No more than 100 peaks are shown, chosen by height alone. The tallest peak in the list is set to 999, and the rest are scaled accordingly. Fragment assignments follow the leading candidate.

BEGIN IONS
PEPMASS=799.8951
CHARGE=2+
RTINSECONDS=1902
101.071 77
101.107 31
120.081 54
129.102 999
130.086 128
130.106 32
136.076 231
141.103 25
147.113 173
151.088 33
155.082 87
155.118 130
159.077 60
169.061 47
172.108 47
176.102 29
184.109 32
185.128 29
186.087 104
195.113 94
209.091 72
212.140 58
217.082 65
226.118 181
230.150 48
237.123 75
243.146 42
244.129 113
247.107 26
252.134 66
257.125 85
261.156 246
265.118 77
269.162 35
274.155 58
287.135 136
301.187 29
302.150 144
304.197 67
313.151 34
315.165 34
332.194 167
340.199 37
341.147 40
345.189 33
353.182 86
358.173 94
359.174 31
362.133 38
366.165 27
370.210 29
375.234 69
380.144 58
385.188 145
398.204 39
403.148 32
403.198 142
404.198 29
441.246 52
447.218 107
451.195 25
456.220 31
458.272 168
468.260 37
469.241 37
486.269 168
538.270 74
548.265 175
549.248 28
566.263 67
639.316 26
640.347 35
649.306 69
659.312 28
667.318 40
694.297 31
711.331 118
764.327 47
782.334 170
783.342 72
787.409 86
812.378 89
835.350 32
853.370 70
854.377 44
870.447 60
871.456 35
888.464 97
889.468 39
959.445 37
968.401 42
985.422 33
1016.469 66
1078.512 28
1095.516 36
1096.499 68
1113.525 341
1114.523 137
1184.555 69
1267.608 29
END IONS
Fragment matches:
m/z 147.113: y1 +K
m/z 261.156: y2 +N
m/z 332.194: y3 +A
m/z 447.218: y4 +D
m/z 548.265: y5 +T
m/z 711.331: y6 +Y
m/z 812.378: y7 +T
m/z 959.445: y8 +F
m/z 1016.469: y9 +G
m/z 1113.525: y10 +P
m/z 1184.555: y11 +A
m/z 230.150: b2 +KT
m/z 486.269: b5 +GQA
m/z 640.347: b7 +PG
m/z 787.409: b8 +F
m/z 888.464: b9 +T
m/z 1267.608: b12 +YTD
m/z 129.102: y1-H2O
m/z 130.086: y1-NH3
m/z 243.146: y2-H2O
m/z 244.129: y2-NH3
m/z 315.165: y3-NH3
m/z 694.297: y6-NH3
m/z 1095.516: y10-H2O
m/z 1096.499: y10-NH3
m/z 212.140: b2-H2O
m/z 269.162: b3-H2O
m/z 398.204: b4-NH3
m/z 468.260: b5-H2O
m/z 469.241: b5-NH3
m/z 870.447: b9-H2O
m/z 101.107: a1
m/z 458.272: a5
m/z 226.118: int(APG)
m/z 257.125: int(GQA)
m/z 287.135: int(TGQ)
m/z 302.150: int(PGF)
m/z 358.173: int(TGQA)
m/z 362.133: int(YTD-H2O)
m/z 366.165: int(TYT)
m/z 380.144: int(YTD)
m/z 403.198: int(PGFT)
m/z 566.263: int(PGFTY)
m/z 101.071: Q immonium
m/z 120.081: F immonium
m/z 136.076: Y immonium
m/z 130.106: y1-H2O 13C
m/z 359.174: int(TGQA) 13C
m/z 404.198: int(PGFT) 13C
m/z 871.456: b9-H2O 13C
m/z 889.468: b9 13C
m/z 1114.523: y10 13C
Call: KTGQAPGFTYTDANK
Assignment confidence: 99%
Explained intensity: 68%
Backbone bonds with an ion: 12 of 14

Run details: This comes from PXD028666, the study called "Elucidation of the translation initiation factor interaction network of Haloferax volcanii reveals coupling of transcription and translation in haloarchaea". Organism: Haloferax volcanii. Conditions of this sample: material: cytoplasmic extract, nickel affinity eluate; extract: His6-tag co-affinity isolation, tryptic digest. Protease: trypsin. Data were collected with HCD fragmentation on LTQ Orbitrap Velos.